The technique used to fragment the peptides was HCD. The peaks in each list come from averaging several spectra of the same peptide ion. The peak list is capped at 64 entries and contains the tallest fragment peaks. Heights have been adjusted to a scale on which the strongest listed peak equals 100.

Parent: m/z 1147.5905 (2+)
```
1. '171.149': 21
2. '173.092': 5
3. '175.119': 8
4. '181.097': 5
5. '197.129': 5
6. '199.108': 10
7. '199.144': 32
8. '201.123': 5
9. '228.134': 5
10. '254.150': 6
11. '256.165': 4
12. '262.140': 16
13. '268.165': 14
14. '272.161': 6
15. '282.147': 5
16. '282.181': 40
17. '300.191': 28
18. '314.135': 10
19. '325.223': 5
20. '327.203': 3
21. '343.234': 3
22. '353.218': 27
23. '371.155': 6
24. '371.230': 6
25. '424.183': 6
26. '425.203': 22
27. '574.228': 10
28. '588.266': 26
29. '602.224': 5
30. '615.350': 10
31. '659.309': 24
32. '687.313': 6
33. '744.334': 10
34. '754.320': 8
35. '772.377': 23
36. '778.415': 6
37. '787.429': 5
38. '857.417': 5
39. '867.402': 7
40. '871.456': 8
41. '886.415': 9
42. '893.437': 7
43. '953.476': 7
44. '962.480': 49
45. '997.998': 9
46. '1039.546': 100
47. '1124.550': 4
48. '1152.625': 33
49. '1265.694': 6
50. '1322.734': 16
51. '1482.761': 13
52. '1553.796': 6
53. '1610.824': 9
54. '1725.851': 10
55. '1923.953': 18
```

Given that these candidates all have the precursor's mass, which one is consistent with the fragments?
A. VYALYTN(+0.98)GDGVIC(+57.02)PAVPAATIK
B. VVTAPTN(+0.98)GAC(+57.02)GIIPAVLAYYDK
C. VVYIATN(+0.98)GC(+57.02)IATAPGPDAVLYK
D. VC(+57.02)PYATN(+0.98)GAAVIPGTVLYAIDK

Candidate B, VVTAPTN(+0.98)GAC(+57.02)GIIPAVLAYYDK. Totals of matched b and y ions: 0 for A, 18 for B, 1 for C and 1 for D.

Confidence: 99%
Matched peaks: {"a2": 171.149, "int(TA)": 173.092, "int(PT-H2O)": 181.097, "int(PT)": 199.108, "b2": 199.144, "int(VT)": 201.123, "int(VTA-H2O)": 254.150, "y2": 262.140, "int(PAV)": 268.165, "int(VTA)": 272.161, "b3-H2O": 282.181, "b3": 300.191, "int(PTN(+0.98))": 314.135, "a4": 343.234, "b4-H2O": 353.218, "int(PTN(+0.98)G)": 371.155, "b4": 371.230, "y3": 425.203, "y4": 588.266, "int(PTN(+0.98)GAC(+57.02))": 602.224, "int(PAVLAY)": 615.350, "y5": 659.309, "y7": 871.456, "y18-H2O++": 953.476, "y18++": 962.480, "y19++": 997.998, "y9": 1039.546, "b12-H2O": 1124.550, "y10": 1152.625, "y12": 1322.734, "y13": 1482.761, "y14": 1553.796, "y15": 1610.824, "y16": 1725.851, "y18": 1923.953}